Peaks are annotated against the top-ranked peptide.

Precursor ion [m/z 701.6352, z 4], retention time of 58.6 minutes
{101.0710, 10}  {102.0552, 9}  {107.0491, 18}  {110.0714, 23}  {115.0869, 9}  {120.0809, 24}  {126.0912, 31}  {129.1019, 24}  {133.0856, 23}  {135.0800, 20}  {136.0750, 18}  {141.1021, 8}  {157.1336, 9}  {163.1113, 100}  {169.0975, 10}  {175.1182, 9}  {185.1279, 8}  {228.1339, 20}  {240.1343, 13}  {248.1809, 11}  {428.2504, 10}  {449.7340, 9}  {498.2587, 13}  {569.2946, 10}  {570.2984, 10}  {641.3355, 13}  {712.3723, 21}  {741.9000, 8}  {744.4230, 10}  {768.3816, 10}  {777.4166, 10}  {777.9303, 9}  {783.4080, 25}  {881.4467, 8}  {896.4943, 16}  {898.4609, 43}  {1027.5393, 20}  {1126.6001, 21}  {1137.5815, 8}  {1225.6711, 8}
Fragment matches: imm Q = 101.0710; imm H = 110.0714; imm K(ac)-NH3 = 126.0912; y1-H2O = 129.1019; PA-CO internal = 141.1021; AI-CO internal = 157.1336; PA internal = 169.0975; AI internal = 185.1279; b2 = 228.1339; PAA internal = 240.1343; b8^2 = 449.7340; b9^2 = 498.2587; b11^2 = 569.2946; y5 = 570.2984; y6 = 641.3355; y7 = 712.3723; y15^2 = 741.9000; y8 = 783.4080; y9 = 896.4943; b8 = 898.4609; y10 = 1027.5393; y11 = 1126.6001; b11 = 1137.5815; y12 = 1225.6711
First choice: GK(ac)VDKDVNPAAIAGSLVVMLAAAASHQK - 90% / GKVDK(ac)DVNPAAIAGSLVVMLAAAASHQK - 5%
Molecular formula: C122H207N35O38S | Precursor mass error: +2.0 ppm | Share of listed intensity explained: 56% | Cleavages seen: 13 of 27 | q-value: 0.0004 | Protein match: TetR-family transcriptional regulatory protein (SCO4421, Q9F367) | Observed mass: 2802.512 Da | Residues the ladder does not order: G1-K2, V3-N8, I12-A13, G14-L16, A24-K28

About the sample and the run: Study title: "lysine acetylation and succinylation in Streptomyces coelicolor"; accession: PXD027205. The sample was obtained from Streptomyces coelicolor. Mycelium from TSB with 50 mM glucose was lysed in urea buffer with deacetylase inhibitors, TCA-precipitated and trypsin-digested. Acetyl- or succinyl-lysine peptides were enriched with antibody beads and run by nanoLC-MS/MS, data-dependent top 20, on a Q Exactive Orbitrap. Recorded for this sample: strain: M145; material: mycelium cells; medium: TSB with 50 mM glucose; time: log phase, 2 days. enzyme=trypsin. How were the spectra acquired? On Q Exactive HF-X, using HCD.